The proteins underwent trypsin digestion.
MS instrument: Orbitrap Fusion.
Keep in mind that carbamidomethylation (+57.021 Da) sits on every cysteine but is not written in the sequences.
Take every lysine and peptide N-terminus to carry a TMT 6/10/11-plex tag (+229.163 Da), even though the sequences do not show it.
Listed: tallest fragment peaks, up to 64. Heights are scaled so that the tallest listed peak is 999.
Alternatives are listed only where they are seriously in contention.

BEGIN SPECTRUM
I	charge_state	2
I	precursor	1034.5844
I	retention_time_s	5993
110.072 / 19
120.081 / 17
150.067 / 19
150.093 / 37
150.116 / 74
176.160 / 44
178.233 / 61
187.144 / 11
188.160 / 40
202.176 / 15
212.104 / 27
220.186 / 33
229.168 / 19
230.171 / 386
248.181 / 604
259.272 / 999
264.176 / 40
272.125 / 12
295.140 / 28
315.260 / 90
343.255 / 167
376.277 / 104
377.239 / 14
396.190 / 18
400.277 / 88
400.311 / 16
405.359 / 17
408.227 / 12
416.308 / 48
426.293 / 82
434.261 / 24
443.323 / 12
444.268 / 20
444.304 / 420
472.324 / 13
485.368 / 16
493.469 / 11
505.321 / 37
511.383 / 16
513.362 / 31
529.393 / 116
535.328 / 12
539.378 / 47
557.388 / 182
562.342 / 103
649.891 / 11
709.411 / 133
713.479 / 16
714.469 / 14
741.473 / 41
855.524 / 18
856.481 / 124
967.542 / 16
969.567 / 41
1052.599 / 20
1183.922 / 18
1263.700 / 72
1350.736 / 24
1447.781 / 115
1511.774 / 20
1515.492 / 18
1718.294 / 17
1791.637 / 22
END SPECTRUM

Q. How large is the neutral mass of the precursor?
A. 2067.154 Da, the result of (m/z minus 1.00728) times 2.

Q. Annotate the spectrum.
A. {"y1+ +K": 376.277, "y2+ +E": 505.321, "y3+ +G": 562.342, "y4+ +F": 709.411, "y5+ +F": 856.481, "y6+ +L": 969.567, "y11+": 1511.774, "b1+ +L": 343.255, "b2+ +T": 444.304, "b3+ +I": 557.388, "b5+ +PS": 741.473, "y7-CH4SO+": 1052.599, "y9-CH4SO+": 1263.700, "y10-CH4SO+": 1350.736, "y11-CH4SO+": 1447.781, "b2-H2O+": 426.293, "b3-H2O+": 539.378, "a1+": 315.260, "a2+": 416.308, "a3+": 529.393, "a5+": 713.479, "int PSPN": 396.190, "int LFF": 408.227, "imm F": 120.081, "cleaved tag": 230.171}

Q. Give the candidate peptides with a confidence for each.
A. LTIPSPNM(ox)LFFGEK
P(correct): 99%
Not ruled out: none in contention

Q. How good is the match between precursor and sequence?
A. That is an error of +3.0 ppm, since the calculated m/z is 1034.5813.

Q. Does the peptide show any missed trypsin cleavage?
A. Missed sites: 0.

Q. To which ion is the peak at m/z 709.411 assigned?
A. That peak, m/z 709.411, is y4+: the last 4 residues (FGEK), charge 1+.

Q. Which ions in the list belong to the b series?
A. b1, b2, b3 and b5.